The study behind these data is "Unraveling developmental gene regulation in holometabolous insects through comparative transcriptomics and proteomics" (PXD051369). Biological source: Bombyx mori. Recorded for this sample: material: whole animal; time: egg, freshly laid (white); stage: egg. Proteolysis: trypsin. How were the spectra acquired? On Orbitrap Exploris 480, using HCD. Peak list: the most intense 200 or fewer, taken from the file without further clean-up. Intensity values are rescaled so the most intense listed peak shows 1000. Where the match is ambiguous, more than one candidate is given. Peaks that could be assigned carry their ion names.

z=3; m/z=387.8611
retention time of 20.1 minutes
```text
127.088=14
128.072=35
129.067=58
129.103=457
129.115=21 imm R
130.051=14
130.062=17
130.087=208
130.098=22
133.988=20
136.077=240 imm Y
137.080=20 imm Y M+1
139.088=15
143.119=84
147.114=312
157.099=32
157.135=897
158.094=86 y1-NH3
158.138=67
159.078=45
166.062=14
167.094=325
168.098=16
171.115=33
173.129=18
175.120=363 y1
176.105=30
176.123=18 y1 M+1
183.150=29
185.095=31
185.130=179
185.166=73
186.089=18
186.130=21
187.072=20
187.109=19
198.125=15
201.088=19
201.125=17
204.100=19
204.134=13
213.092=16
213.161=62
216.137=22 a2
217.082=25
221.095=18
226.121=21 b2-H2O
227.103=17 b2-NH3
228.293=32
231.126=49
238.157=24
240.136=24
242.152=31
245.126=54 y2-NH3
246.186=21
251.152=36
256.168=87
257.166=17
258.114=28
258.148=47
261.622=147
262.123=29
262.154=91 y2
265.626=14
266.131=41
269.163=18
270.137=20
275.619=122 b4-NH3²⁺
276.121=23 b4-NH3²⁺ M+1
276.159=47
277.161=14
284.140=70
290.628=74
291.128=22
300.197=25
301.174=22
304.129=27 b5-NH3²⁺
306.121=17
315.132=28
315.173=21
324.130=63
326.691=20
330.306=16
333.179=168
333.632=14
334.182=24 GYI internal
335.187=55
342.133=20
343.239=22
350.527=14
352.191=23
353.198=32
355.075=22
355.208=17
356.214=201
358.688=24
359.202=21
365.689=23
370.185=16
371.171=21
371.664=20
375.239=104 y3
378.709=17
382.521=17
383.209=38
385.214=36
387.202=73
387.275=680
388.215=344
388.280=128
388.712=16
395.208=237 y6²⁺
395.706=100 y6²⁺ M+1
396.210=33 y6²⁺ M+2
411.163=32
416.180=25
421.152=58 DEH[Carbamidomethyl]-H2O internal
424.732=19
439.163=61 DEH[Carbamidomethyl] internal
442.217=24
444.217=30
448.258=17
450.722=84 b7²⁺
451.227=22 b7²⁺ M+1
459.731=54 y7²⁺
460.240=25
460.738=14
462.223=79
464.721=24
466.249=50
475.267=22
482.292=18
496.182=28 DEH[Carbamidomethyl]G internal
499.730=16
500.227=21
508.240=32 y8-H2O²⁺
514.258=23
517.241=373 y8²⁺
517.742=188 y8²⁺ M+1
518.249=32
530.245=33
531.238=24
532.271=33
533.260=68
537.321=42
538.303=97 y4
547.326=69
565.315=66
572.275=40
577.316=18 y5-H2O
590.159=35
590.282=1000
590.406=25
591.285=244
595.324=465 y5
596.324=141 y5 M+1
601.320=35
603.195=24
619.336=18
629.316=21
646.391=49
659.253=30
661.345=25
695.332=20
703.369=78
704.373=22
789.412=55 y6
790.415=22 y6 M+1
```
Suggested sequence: KDEH[Carbamidomethyl]GYISR (prob. 90%)
Modifications: carbamidomethylation on H4
Formula: C49H76N16O17
Calculated mass: 1160.5574 Da
Bond coverage: 8 of 8
Precursor neutral mass: 1160.561 Da